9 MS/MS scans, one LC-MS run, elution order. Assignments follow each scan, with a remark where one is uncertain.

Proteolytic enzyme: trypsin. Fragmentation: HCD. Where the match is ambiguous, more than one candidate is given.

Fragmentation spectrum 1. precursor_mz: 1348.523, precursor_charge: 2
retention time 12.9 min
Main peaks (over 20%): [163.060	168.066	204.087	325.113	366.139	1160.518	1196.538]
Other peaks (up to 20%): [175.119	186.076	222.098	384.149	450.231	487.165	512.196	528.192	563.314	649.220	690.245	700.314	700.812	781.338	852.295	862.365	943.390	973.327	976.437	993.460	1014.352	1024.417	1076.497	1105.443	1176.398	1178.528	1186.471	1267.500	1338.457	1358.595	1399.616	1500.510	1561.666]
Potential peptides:
* NNSDISSTR, glycosylated (about 1703 Da of glycan, composition uncertain) (prob. 90%)
Explained peaks: 175.119 y1, 450.231 y4, 563.314 y5, 168.066 HexNAc-2H2O oxonium, 186.076 HexNAc-H2O oxonium, 204.087 HexNAc oxonium, 366.139 HexHexNAc oxonium, 528.192 Hex2HexNAc oxonium, 700.314 Y2++, 781.338 Y3++, 862.365 Y4++, 943.390 Y5++, 993.460 Y0, 1196.538 Y1, 1399.616 Y2, 1561.666 Y3, 700.812 Y2++ M+1

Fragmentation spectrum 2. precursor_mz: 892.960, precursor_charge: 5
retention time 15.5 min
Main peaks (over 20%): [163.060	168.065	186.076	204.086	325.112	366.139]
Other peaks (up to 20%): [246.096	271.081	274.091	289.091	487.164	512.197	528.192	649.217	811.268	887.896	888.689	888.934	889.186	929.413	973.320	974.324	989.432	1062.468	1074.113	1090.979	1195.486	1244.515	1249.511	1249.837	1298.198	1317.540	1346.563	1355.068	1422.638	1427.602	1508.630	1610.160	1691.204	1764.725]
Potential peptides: unidentified

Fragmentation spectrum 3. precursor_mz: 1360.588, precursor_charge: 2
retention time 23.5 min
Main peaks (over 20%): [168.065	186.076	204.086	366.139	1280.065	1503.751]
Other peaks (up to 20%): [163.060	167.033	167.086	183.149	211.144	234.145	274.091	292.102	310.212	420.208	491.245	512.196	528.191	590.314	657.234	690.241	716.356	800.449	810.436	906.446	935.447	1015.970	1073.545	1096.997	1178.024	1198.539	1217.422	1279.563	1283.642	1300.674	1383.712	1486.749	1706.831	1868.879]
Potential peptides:
* LNGTDPIVAADSK carrying about 1419 Da of N-glycan of unsettled composition (prob. 90%)
Explained peaks: 234.145 y2, 420.208 y4, 491.245 y5, 590.314 y6, 800.449 y8, 1073.545 y11, 810.436 b8, 168.065 HexNAc-2H2O oxonium, 186.076 HexNAc-H2O oxonium, 204.086 HexNAc oxonium, 366.139 HexHexNAc oxonium, 528.191 Hex2HexNAc oxonium, 1015.970 Y4++, 1096.997 Y5++, 1300.674 Y0, 1503.751 Y1, 1706.831 Y2, 1868.879 Y3, 183.149 internal PI-CO, 211.144 internal PI, 310.212 internal PIV

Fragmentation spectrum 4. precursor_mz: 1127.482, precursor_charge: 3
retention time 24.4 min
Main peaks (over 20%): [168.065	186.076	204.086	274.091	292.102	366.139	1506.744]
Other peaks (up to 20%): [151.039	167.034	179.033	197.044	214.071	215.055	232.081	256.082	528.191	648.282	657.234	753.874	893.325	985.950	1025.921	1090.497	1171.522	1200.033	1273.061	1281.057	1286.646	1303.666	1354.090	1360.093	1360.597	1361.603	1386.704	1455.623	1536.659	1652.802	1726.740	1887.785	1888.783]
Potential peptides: no peptide assigned

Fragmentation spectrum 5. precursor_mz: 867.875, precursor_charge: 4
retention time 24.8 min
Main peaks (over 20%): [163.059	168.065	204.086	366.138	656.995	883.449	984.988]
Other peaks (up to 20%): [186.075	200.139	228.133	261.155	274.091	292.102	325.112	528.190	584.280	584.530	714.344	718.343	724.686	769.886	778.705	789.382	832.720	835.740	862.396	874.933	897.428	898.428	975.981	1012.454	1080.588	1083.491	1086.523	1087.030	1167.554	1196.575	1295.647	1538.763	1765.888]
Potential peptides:
* NISGVVLADHSGAFHNK with an N-glycan of about 1703 Da, composition not settled (prob. 90%)
Explained peaks: 261.155 y2, 897.428 y8, 1012.454 y9, 1083.491 y10, 1196.575 y11, 1295.647 y12, 1538.763 y15, 769.886 y15++, 228.133 b2, 200.139 a2, 168.065 HexNAc-2H2O oxonium, 186.075 HexNAc-H2O oxonium, 204.086 HexNAc oxonium, 366.138 HexHexNAc oxonium, 528.190 Hex2HexNAc oxonium, 584.280 Y3++++, 656.995 Y1+++, 724.686 Y2+++, 778.705 Y3+++, 832.720 Y4+++, 883.449 Y0++, 984.988 Y1++, 1086.523 Y2++, 1167.554 Y3++, 1765.888 Y0, 584.530 Y3++++ M+1, 898.428 y8 M+1, 1087.030 Y2++ M+1

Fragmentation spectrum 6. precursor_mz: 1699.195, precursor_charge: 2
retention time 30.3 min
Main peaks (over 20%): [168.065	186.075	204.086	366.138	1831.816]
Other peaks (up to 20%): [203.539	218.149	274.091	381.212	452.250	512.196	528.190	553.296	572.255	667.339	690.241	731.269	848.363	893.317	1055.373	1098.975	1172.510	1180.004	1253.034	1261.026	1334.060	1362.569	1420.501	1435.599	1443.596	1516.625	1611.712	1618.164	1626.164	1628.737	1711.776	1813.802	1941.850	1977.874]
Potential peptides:
* VDLEDFEN(+1768.64)NTAYAK (prob. 90%)
Backbone bonds with an ion: 8 of 13
Explained peaks: 218.149 y2, 381.212 y3, 452.250 y4, 553.296 y5, 667.339 y6, 1172.510 y10, 572.255 b5, 848.363 b7, 168.065 HexNAc-2H2O oxonium, 186.075 HexNAc-H2O oxonium, 204.086 HexNAc oxonium, 366.138 HexHexNAc oxonium, 512.196 HexHexNAcFuc oxonium, 528.190 Hex2HexNAc oxonium, 1098.975 Y3++, 1180.004 Y4++, 1261.026 Y5++, 1628.737 Y0, 1831.816 Y1, 1977.874 Y1+Fuc

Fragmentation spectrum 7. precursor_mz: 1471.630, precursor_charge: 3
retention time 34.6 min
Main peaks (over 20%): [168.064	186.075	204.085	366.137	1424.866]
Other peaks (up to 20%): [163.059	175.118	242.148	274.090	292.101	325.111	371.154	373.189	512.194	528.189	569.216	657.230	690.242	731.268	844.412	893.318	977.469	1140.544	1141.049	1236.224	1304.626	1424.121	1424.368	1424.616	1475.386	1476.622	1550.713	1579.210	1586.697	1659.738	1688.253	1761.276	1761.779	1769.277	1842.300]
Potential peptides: unidentified

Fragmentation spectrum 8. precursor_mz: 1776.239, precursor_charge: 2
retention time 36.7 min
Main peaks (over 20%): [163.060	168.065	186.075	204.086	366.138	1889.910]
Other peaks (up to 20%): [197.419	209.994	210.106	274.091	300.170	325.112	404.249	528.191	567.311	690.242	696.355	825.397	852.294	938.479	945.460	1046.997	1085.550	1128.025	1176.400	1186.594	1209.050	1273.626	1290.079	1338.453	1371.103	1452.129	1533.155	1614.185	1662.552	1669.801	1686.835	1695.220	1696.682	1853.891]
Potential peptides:
* LWNSTFLEEYSAVK carrying about 1865 Da of N-glycan of unsettled composition (prob. 90%)
Explained peaks: 404.249 y4, 567.311 y5, 696.355 y6, 825.397 y7, 938.479 y8, 1085.550 y9, 1186.594 y10, 1273.626 y11, 300.170 b2, 168.065 HexNAc-2H2O oxonium, 186.075 HexNAc-H2O oxonium, 204.086 HexNAc oxonium, 366.138 HexHexNAc oxonium, 528.191 Hex2HexNAc oxonium, 945.460 Y1++, 1046.997 Y2++, 1128.025 Y3++, 1209.050 Y4++, 1290.079 Y5++, 1686.835 Y0, 1889.910 Y1

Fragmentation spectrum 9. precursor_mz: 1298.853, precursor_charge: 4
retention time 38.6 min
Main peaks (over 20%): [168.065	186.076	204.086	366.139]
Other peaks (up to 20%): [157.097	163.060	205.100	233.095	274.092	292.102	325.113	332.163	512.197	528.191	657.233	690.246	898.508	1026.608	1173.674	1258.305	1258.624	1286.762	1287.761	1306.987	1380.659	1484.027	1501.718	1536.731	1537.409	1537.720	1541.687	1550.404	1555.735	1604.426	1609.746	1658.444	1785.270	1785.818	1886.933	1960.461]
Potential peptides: no reliable match